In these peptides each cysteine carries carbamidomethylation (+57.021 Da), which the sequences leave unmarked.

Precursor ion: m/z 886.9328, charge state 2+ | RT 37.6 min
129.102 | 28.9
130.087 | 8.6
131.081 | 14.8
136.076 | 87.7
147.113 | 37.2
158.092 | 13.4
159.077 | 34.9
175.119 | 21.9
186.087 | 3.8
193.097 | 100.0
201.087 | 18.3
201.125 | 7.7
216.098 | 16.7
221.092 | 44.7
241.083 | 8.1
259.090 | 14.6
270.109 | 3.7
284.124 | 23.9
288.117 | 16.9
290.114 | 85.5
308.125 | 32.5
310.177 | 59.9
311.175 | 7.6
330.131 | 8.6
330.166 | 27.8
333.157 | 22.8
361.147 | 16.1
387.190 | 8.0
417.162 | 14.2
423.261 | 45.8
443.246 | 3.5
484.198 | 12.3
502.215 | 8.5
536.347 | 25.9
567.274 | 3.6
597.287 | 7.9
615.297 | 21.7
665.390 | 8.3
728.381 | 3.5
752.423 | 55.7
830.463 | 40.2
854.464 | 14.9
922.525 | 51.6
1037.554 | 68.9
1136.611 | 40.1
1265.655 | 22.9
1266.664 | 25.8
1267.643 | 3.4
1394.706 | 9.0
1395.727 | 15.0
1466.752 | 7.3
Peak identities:
mz,ion
129.102,y1-H2O
130.087,y1-NH3
131.081,SA-CO internal
136.076,Y immonium
147.113,y1
159.077,SA internal
193.097,a2
201.087,AE internal
201.125,IS internal
221.092,b2
270.109,SAE-H2O internal
288.117,SAE internal
290.114,b3-H2O
308.125,b3
310.177,y2
330.131,AEE internal
330.166,ISE internal
361.147,b4-H2O
387.190,GISE internal
417.162,SAEE internal
423.261,y3
536.347,y4
665.390,y5
752.423,y6
922.525,y8
1037.554,y9
1136.611,y10
1265.655,y11
1266.664,y11 iso1
1394.706,y12
Hits:
#1 GYSAEEVDGISEILYK [99%]
Modifications: none | Chemical formula: C79H121N17O29 | Theoretical neutral mass: 1771.8516 Da | Precursor error: -0.3 ppm | Matched intensity: 79% | Cleavages seen: 13 of 15 | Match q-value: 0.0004 | Precursor neutral mass: 1771.851 Da | Order taken from the database: G1-Y2, G9-I10

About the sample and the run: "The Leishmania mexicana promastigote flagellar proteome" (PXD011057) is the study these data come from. The sample material stems from Leishmania mexicana MHOM/GT/2001/U1103. Enzymatic digestion was performed using trypsin. Which instrument? Q Exactive.